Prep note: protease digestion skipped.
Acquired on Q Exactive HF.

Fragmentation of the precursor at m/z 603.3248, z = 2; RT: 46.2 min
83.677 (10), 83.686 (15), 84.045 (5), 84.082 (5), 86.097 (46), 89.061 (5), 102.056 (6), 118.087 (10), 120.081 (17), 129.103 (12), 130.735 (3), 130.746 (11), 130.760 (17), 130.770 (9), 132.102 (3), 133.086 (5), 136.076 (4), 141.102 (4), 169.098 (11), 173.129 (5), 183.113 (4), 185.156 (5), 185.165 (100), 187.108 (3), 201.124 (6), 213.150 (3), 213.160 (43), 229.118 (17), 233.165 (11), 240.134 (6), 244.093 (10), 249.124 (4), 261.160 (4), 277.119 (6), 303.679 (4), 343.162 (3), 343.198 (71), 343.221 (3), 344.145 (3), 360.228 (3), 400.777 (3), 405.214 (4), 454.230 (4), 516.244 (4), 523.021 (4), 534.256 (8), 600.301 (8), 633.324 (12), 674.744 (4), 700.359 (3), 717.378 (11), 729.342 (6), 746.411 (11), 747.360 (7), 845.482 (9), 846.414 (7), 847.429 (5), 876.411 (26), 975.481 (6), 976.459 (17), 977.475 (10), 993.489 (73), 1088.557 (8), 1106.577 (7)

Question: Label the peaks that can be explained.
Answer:
84.045  immonium E-H2O
84.082  immonium K-NH3
86.097  immonium L/I
102.056  immonium E
118.087  y1
120.081  immonium F
185.165  a2
213.160  b2
229.118  y2-H2O
233.165  int. LF-CO
244.093  int. NE
249.124  int. FE-CO
261.160  int. LF
277.119  int. FE
343.162  y3-H2O
344.145  y3-NH3
360.228  b3
405.214  int. FEK
534.256  int. FEKE
700.359  y6-NH3
717.378  y6
746.411  b6
845.482  b7
846.414  y7
975.481  y8-H2O
976.459  y8-NH3
993.489  y8
1088.557  b9
1106.577  y9

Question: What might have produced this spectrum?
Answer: VLFEKEVNEV, secure

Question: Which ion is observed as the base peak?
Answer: The identity of the m/z 185.165 peak is a2: the first 2 residues (VL), charge 1+, minus CO.

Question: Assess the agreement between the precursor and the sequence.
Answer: Error in ppm: +0.9 (calculated m/z 603.3243).